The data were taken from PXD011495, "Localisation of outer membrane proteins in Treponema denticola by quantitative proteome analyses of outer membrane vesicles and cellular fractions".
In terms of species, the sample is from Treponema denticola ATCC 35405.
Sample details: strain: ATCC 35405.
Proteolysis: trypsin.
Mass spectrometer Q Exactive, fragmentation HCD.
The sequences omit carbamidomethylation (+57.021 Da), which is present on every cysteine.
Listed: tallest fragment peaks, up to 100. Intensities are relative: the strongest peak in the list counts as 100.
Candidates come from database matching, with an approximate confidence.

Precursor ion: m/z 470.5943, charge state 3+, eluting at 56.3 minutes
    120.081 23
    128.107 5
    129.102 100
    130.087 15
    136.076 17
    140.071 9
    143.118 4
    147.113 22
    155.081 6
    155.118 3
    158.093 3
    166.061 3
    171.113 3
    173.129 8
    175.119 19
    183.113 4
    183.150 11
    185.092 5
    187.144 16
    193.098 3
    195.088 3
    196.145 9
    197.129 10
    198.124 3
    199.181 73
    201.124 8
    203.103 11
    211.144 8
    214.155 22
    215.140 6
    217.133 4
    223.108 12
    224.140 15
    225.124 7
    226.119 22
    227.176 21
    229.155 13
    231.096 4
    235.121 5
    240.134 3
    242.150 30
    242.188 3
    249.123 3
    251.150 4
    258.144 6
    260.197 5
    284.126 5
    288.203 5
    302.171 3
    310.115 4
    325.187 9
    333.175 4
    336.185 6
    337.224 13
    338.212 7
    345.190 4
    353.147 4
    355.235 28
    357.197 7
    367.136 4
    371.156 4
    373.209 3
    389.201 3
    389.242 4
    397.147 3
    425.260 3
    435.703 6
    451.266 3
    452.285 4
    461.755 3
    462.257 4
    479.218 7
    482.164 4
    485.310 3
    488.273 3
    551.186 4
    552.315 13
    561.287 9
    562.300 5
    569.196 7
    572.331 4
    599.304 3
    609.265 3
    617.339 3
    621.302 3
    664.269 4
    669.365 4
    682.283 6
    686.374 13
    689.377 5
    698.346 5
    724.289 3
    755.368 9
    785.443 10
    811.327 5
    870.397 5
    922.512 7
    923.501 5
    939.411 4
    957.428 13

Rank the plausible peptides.
LLIISDGHGDLEK
Estimated probability: 99%
Alternatives: none

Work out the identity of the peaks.
y(1)-H2O (129.102), y(1)-NH3 (130.087), y(1) (147.113), a(2) (199.181), b(2) (227.176), y(2)-H2O (258.144), int. DGH (310.115), int. DGHG (367.136), y(3) (389.242), int. SDGH (397.147), y(8)(2+) (435.703), y(9)(2+) (479.218), y(5) (561.287), y(6) (698.346), y(7) (755.368), y(8) (870.397), y(9)-H2O (939.411), y(9) (957.428)